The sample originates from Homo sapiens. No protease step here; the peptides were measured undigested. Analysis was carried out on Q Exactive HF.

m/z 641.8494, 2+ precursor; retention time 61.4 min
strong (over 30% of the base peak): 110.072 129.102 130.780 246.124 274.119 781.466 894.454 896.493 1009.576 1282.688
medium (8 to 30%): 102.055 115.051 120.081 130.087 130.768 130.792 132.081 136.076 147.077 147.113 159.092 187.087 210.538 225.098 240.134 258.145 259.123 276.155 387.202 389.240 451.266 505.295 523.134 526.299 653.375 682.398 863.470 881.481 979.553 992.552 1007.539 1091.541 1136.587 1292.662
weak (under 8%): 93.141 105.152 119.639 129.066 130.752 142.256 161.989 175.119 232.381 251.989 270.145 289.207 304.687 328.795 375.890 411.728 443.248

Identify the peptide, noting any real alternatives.
SWLDVRHIEK
Conf.: confident

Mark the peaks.
y1 = 147.113 | y2 = 276.155 | y3 = 389.240 | y4 = 526.299 | y5 = 682.398 | y6 = 781.466 | y7 = 896.493 | y8 = 1009.576 | y8(2+) = 505.295 | b2 = 274.119 | b3 = 387.202 | b7 = 894.454 | b8 = 1007.539 | b9 = 1136.587 | y1-H2O = 129.102 | y1-NH3 = 130.087 | y2-H2O = 258.145 | y8-NH3 = 992.552 | a2 = 246.124 | parent = 1282.688 | E immonium = 102.055 | H immonium = 110.072 | W immonium = 159.092

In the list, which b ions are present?
b2, b3, b7, b8 and b9.